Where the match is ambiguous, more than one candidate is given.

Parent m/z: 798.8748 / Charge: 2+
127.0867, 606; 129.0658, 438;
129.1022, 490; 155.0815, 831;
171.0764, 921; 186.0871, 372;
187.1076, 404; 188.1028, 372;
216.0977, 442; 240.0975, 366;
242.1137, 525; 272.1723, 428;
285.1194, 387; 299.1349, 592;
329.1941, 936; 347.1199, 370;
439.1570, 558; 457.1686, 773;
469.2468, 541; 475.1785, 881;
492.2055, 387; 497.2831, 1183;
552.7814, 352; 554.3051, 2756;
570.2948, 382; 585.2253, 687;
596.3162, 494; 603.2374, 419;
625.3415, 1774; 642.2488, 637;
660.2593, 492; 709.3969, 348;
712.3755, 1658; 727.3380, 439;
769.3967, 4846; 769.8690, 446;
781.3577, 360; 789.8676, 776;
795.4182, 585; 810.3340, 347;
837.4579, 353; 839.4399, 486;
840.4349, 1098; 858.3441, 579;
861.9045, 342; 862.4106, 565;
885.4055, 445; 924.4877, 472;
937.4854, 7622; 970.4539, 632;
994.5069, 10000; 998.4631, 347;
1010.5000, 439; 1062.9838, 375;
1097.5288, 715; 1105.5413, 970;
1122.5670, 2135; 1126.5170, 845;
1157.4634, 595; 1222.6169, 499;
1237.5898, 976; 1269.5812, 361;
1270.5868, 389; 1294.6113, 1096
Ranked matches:
  QAPTNLSGPAGAGGGGGGGGG	very likely, 90%
Modifications: none
Chemical formula: C63H101N23O26
Error: +3.9 ppm
Intensity explained: 53%
Bond coverage: 6 of 20
Source protein: Transcription factor SOX-1 (SOX1, O00570)
Residues: 17-37
Protein's organism: Homo sapiens
Ion assignments:
y10 603.2374
y11 660.2593
y14 885.4055
b6 625.3415
b7 712.3755
b8 769.3967
b10 937.4854
b11 994.5069
b13 1122.5670
b13-NH3 1105.5413
p-H2O^2 789.8676
GP-CO internal 127.0867
AG internal 129.0658
GP internal 155.0815
PTNLSG internal 570.2948

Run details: The sample material stems from Homo sapiens. Recorded for this sample: extract: HLA-I bound peptides (immunoprecipitation). Which protease was used? None; the peptides were measured undigested. Fragmentation: HCD; instrument: Orbitrap Fusion Lumos.